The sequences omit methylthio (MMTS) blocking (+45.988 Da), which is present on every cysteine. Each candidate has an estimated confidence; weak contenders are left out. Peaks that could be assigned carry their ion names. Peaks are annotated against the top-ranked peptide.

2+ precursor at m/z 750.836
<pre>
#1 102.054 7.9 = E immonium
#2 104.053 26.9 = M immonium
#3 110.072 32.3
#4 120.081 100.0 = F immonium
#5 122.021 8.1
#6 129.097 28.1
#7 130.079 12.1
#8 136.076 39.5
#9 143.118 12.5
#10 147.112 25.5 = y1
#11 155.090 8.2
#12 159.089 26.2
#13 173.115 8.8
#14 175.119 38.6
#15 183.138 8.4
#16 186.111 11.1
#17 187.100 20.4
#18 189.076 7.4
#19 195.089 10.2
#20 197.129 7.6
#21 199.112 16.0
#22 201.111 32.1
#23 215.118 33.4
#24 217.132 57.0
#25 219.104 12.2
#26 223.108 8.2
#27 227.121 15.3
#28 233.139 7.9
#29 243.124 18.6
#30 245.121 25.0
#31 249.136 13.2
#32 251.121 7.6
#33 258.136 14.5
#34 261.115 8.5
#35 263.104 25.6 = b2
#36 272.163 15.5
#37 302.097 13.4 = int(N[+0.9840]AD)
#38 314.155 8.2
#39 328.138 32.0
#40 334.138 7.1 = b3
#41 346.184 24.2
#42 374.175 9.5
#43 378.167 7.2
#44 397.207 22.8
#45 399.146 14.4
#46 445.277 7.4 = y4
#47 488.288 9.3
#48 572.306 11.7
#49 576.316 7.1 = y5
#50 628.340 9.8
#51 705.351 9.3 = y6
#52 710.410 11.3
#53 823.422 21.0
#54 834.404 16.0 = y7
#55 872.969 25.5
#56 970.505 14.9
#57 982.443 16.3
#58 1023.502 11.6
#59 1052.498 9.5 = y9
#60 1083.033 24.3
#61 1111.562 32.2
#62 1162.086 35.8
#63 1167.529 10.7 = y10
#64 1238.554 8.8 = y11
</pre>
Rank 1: FN[+0.9840]ADAFEEMVAQK [strong]
Elemental formula: C66H97N15O23S
Monoisotopic mass: 1499.6602 Da
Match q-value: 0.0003
Source protein: Large ribosomal subunit protein uL16 (RPL10, Q08200)
Protein positions: 171-183
Neutral mass: 1499.657 Da
Residues the ladder does not order: F1-N2, A5-F6, V10-Q12

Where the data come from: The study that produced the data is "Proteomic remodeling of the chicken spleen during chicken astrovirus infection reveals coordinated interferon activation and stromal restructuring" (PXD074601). Source species: Gallus gallus. Experimental condition: strain: specific-pathogen-free White Leghorn; material: spleen; time: 4 days post-infection. The peptides result from digestion with trypsin. MS instrument: Q Exactive.